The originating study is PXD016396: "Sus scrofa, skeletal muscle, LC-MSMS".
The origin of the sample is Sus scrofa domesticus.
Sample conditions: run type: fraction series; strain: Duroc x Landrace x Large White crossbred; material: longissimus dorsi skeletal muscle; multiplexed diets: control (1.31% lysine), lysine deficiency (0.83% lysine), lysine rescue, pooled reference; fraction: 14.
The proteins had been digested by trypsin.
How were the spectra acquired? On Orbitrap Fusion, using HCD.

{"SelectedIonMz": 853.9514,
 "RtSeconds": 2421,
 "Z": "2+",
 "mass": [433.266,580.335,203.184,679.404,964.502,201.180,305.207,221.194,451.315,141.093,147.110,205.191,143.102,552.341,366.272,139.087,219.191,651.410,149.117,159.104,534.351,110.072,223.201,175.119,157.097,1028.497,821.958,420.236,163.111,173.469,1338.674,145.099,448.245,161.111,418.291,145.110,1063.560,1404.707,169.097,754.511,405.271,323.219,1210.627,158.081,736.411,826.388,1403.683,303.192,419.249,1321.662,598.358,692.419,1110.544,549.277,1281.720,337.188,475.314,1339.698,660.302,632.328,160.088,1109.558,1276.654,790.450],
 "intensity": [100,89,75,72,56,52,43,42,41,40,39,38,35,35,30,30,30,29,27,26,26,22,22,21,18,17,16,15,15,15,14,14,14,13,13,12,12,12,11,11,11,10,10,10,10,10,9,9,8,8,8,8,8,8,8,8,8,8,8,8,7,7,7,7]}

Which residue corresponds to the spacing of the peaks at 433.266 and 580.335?
The two peaks differ by 147.069; this matches phenylalanine (F), residue mass 147.068.

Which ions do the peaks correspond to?
ion	m/z
a1	405.27
b1	433.27
y1	451.32
y2-CH4SO	534.35
a2	552.34
b2	580.34
a3	651.41
b3	679.40
y4-CH4SO	736.41
y6-CH4SO	964.50
y6	1028.50
b7	1109.56
y7-NH3	1110.54

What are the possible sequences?
[+304.2054]-QFVPMSDM[+15.9949]K[+304.2054]
Certainty: 85%
Other contenders: [+304.2054]-QFVPM[+15.9949]SDMK[+304.2054] (confidence 10%)

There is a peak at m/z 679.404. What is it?
Assignment for m/z 679.404: b3, i.e. the first 3 residues (QFV), charge 1+.

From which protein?
Titin (A0A480SN35), residues 26768 to 26776; the same sequence is also encoded elsewhere (other genes: 18).

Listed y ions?
y1 and y6.

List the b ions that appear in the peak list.
b1, b2, b3 and b7.